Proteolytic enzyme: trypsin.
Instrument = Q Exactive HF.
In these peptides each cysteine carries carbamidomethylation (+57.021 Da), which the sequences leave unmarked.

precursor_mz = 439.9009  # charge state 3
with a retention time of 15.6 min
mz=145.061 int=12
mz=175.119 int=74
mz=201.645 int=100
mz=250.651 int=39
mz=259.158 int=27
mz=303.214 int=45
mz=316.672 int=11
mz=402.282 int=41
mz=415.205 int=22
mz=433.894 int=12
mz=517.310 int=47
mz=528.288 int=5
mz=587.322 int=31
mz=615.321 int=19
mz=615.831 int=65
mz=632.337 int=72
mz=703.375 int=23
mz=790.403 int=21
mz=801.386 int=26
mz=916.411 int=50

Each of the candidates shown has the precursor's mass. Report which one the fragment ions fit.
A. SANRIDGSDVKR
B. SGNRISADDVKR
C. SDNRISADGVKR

SGNRISADDVKR, option B. b and y ion matches: 9 for A, 18 for B and 6 for C.

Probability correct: 99%
Peaks accounted for: 201.645 (y3++), 175.119 (y1), 632.337 (y5), 615.831 (y11++), 916.411 (b9), 517.310 (y4), 303.214 (y2), 402.282 (y3), 587.322 (y10++), 259.158 (y4++), 801.386 (b8), 703.375 (y6), 415.205 (b4), 790.403 (y7), 615.321 (b6), 433.894 (p-H2O+++), 145.061 (b2), 316.672 (y5++), 528.288 (b5)